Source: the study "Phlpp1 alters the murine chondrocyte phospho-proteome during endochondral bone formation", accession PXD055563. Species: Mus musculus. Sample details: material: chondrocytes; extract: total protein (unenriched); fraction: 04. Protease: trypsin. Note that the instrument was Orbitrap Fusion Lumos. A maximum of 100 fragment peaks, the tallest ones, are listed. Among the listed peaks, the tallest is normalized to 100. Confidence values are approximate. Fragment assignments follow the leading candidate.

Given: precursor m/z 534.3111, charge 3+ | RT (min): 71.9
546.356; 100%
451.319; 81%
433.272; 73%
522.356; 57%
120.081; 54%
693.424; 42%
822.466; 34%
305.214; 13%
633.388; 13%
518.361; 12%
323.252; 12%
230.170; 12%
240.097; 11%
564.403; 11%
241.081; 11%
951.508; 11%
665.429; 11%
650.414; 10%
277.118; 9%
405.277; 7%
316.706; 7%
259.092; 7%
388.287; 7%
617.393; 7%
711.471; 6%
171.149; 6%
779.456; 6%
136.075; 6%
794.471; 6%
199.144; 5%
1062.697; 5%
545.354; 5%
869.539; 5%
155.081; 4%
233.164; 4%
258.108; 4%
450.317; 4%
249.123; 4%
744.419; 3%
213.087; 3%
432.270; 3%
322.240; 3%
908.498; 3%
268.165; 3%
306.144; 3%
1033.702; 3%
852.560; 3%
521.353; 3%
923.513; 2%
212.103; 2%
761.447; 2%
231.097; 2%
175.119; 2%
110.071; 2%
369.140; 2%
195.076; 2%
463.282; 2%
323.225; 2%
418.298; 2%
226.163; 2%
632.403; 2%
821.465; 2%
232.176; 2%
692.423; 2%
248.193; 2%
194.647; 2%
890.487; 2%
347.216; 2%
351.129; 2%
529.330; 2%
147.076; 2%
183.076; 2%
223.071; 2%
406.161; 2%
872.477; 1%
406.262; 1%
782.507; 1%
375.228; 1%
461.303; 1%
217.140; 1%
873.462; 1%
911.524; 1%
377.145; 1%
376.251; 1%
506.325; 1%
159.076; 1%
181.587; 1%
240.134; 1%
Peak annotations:
y1	451.32
y1++	226.16
y2	522.36
y3	650.41
y4	779.46
y5	908.50
b1	433.27
b2	546.36
b3	693.42
b4	822.47
b5	951.51
y3-H2O	632.40
y3-NH3	633.39
y4-H2O	761.45
y5-H2O	890.49
b2-NH3	529.33
a1	405.28
a2	518.36
a3	665.43
a4	794.47
a5	923.51
int EE-CO	231.10
int EQ-H2O	240.10
int EE-H2O	241.08
int FE-CO	249.12
int EQ	258.11
int EE	259.09
int FE	277.12
int FEE	406.16
immonium F	120.08
tag ion	305.21
Call: (tmtpro)-QLFEEQAK(tmtpro) [0.99]
Molecular formula: C60[13C]14H119N13[15N]4O21; Precursor error: -0.2 ppm; Matched intensity: 76%; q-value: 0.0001; Protein match: Lysine--tRNA ligase (Kars1, Q99MN1); Position in protein: 508-515; Order not shown by the fragments: none